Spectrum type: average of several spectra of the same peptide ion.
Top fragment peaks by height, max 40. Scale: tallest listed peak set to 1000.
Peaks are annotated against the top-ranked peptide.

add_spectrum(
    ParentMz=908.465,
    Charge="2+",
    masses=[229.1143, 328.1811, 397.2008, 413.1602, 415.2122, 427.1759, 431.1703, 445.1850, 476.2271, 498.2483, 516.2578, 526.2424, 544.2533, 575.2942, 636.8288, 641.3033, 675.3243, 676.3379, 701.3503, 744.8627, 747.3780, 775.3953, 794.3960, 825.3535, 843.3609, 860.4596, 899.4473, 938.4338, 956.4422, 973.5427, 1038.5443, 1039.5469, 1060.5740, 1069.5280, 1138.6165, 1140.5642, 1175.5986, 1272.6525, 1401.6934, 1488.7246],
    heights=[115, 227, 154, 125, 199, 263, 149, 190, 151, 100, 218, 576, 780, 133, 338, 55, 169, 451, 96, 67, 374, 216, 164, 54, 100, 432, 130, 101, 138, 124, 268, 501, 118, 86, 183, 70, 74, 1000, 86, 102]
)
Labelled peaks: [(476.2271, "y4"), (575.2942, "y5"), (676.3379, "y6"), (747.3780, "y7"), (860.4596, "y8"), (973.5427, "y9"), (1060.5740, "y10"), (1175.5986, "y11"), (1272.6525, "y12"), (636.8288, "y12^2+"), (1401.6934, "y13"), (701.3503, "y13^2+"), (1488.7246, "y14"), (744.8627, "y14^2+"), (794.3960, "y15^2+"), (229.1143, "b2"), (328.1811, "b3"), (415.2122, "b4"), (544.2533, "b5"), (641.3033, "b6"), (843.3609, "b8"), (956.4422, "b9"), (1069.5280, "b10"), (1140.5642, "b11"), (397.2008, "b4-H2O"), (526.2424, "b5-H2O"), (825.3535, "b8-H2O"), (938.4338, "b9-H2O"), (516.2578, "a5"), (899.4473, "precursor-H2O^2+"), (431.1703, "internal-DVSE")]
Interpretation: IDVSEPDSILATVEEAK
Reliability: 0.99
Other possibilities: none
Molecular formula: C78H130N18O31
Monoisotopic mass: 1814.9149 Da
Explained intensity: 77%

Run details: The sample was sourced from Zea mays. Frag. method: CID.